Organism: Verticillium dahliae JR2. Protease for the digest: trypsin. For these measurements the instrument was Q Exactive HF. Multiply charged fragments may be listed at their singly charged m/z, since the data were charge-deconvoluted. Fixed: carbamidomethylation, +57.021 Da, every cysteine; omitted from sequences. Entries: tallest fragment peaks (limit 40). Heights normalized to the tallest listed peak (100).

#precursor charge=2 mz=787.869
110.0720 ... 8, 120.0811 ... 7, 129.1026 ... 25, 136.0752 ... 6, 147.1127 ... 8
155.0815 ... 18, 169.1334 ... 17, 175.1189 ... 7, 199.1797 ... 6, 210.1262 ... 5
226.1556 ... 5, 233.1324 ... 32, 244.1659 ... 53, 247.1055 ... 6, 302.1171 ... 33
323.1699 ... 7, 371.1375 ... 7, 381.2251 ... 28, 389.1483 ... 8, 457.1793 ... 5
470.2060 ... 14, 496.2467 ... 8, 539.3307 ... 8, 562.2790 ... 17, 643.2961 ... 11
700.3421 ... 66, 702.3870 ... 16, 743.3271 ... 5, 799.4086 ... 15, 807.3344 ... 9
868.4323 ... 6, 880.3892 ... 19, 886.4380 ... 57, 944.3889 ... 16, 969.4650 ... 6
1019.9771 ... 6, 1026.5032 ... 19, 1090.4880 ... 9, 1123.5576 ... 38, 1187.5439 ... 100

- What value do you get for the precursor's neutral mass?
  1573.723 Da, which is the difference m/z − 1.00728 multiplied by 2.

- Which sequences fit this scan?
  [Gln->pyro-Glu]-QYLPGM[Oxidation]SVGFDHPK [99%]

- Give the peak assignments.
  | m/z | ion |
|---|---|
| 147.1127 | y1 |
| 244.1659 | y2 |
| 381.2251 | y3 |
| 496.2467 | y4 |
| 700.3421 | y6 |
| 799.4086 | y7 |
| 886.4380 | y8 |
| 1090.4880 | y10 |
| 1187.5439 | y11 |
| 129.1026 | y1-H2O |
| 226.1556 | y2-H2O |
| 868.4323 | y8-H2O |
| 1026.5032 | y10-CH4SO |
| 1123.5576 | y11-CH4SO |
| 247.1055 | a2 |
| 155.0815 | internal-PG |
| 302.1171 | internal-PGM[Oxidation] |
| 389.1483 | internal-PGM[Oxidation]S |
| 457.1793 | internal-GFDH |
| 110.0720 | immonium H |
| 120.0811 | immonium F |
| 136.0752 | immonium Y |

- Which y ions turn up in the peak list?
  y1, y2, y3, y4, y6, y7, y8, y10 and y11.